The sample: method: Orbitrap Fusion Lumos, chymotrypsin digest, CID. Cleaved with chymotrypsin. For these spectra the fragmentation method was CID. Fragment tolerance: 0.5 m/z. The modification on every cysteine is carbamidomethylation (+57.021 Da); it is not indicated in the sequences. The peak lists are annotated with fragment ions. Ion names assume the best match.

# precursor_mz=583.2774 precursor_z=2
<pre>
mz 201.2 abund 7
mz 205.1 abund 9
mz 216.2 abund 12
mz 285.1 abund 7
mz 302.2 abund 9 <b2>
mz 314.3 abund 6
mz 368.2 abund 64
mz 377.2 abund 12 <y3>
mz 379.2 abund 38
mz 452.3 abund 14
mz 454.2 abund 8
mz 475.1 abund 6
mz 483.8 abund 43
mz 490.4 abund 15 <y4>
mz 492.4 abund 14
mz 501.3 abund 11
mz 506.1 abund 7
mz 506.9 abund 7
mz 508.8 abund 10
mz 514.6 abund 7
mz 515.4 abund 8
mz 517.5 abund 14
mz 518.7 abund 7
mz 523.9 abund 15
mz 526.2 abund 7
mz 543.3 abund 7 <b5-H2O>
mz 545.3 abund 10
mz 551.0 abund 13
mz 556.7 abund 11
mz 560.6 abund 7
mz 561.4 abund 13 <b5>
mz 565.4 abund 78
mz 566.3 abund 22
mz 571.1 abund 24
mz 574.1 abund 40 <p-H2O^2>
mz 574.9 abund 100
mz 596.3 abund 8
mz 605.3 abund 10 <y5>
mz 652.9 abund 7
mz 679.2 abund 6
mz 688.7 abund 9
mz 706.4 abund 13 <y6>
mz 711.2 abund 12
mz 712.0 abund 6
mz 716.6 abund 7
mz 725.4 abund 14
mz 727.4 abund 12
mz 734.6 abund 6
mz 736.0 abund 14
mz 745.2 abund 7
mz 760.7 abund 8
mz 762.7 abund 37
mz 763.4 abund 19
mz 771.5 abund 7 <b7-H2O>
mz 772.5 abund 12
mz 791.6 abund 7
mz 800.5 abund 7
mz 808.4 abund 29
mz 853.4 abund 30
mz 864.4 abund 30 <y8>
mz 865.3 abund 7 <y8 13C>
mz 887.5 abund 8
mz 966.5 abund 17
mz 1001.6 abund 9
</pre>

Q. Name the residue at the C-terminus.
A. Threonine (T)

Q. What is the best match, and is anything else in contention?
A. WDGTTDITRT
Probability: 0.98

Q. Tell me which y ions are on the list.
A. y3, y4, y5, y6 and y8.

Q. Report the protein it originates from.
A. Xaa-Pro aminopeptidase 2 (XPNPEP2, O43895), residues 456 to 465.

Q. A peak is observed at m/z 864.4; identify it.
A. The m/z 864.4 peak is y8, meaning the last 8 residues (GTTDITRT), charge 1+.

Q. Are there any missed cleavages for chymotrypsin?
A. Yes, 1; the enzyme did not cut after W1.